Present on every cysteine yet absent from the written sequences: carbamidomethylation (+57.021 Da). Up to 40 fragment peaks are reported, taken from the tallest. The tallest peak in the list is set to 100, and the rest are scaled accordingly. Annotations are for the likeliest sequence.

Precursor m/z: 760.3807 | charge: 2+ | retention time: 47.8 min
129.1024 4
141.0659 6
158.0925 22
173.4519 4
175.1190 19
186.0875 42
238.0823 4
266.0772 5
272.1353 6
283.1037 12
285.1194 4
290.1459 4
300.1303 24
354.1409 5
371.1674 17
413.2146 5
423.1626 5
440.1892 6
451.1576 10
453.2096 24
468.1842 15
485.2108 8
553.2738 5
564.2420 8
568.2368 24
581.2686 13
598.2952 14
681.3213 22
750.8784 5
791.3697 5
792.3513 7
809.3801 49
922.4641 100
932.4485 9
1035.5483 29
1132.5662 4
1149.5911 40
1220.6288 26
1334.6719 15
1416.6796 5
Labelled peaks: a2 = 158.0925; y1 = 175.1190; b2 = 186.0875; a3 = 272.1353; b3-17 = 283.1037; y2 = 290.1459; b3 = 300.1303; b4-17 = 354.1409; b4 = 371.1674; internal NANI = 413.2146; y3 = 453.2096; b5-17 = 468.1842; b5 = 485.2108; y4 = 568.2368; b6-17 = 581.2686; b6 = 598.2952; y5 = 681.3213; y6-18 = 791.3697; y6-17 = 792.3513; y6 = 809.3801; y7 = 922.4641; y8 = 1035.5483; y9-17 = 1132.5662; y9 = 1149.5911; y10 = 1220.6288; y11 = 1334.6719
Match: NANANIIQIDYDR
Estimated probability: 0.99
Modifications: none
Elemental formula: C64H102N20O23
Precursor mass error: +2.7 ppm
Matched intensity: 87%
Bonds covered: 11 of 12
Stretches of unproven order: N1-A2

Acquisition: Organisms in this study: Sulfurospirillum multivorans and Sulfurospirillum cavolei NBRC 109482. Recorded for this sample: material: cells; extract: crude extract, short SDS gel cleanup. Proteins were proteolysed with trypsin. The fragmentation method was HCD, and the measurements were made on Orbitrap Fusion.